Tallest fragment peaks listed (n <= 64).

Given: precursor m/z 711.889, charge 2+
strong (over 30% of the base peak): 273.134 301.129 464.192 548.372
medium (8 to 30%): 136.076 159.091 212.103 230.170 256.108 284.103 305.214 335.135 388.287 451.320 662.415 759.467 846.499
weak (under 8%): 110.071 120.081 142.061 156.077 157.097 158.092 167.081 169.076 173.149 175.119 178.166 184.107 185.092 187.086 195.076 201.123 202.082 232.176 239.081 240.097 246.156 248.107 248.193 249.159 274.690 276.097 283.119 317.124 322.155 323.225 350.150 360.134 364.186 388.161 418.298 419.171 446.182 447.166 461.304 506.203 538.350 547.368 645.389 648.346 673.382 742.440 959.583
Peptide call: NWYISPNPK[+304.2071]
Reliability: confident
Competing matches: none in contention
Formula: C61[13C]7H100N14[15N]2O17 | Matched intensity: 77% | Species: Mus musculus | Measured neutral mass: 1421.763 Da | Order not fixed by the main ion series: N1-W2
Fragment annotation:
136.076,Y immonium
157.097,int SP-CO
159.091,W immonium
167.081,int SP-H2O
184.107,int PN-CO
185.092,int SP
201.123,int IS
212.103,int PN
273.134,a2
283.119,b2-H2O
284.103,b2-NH3
301.129,b2
305.214,intact tag
322.155,int WY-CO
350.150,int WY
364.186,int YIS
446.182,b3-H2O
447.166,b3-NH3
451.320,y1
464.192,b3
548.372,y2
645.389,y3-NH3
662.415,y3
742.440,y4-NH3
759.467,y4
846.499,y5
959.583,y6

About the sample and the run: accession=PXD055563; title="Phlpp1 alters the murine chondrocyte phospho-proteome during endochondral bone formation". organism=Mus musculus. Recorded for this sample: material: chondrocytes; extract: total protein (unenriched); fraction: 06. The proteins had been digested by trypsin. Instrument | Orbitrap Fusion Lumos.